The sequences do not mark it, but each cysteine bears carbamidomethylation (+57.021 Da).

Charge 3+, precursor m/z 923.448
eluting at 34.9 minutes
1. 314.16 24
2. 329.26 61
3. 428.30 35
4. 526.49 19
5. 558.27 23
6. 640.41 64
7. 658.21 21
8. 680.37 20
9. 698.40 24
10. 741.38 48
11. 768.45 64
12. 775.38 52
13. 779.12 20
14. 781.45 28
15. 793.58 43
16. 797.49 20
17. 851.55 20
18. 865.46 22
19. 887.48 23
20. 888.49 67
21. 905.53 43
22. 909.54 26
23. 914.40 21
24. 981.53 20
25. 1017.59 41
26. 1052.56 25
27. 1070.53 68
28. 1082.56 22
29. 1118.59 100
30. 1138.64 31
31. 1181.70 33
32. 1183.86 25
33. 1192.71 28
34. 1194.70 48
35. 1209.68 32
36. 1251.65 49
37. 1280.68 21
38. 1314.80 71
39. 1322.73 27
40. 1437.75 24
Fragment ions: b3 314.16; y3 329.26; y4 428.30; y6 640.41; y12++ 658.21; y7 741.38; b8 781.45; y8 888.49; b10 981.53; y9 1017.59; b11 1082.56; y10 1118.59; b12 1181.70; y23-H2O++ 1183.86; y23++ 1192.71; y12 1314.80
Peptide call: VVDAPPDSEATVGTDPVTEFTPDVPGR
Probability correct: 99%
Chemical formula: C120H186N30O45; Monoisotopic mass: 2767.3188 Da; Bond coverage: 14 of 26; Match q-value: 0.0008; Measured neutral mass: 2767.322 Da

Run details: Conditions of this sample: run type: fraction series; organism: Candidatus Nanohaloarchaeum antarcticus with Halorubrum lacusprofundi (enrichment co-culture); material: cells (whole cell protein extract); extract: SDS-PAGE gel slice, in-gel trypsin digest; fraction: gel slice 175-315 kDa. The sample was digested using trypsin. Measured on Orbitrap Fusion Lumos. Expect fragment mass errors of up to 0.5 m/z.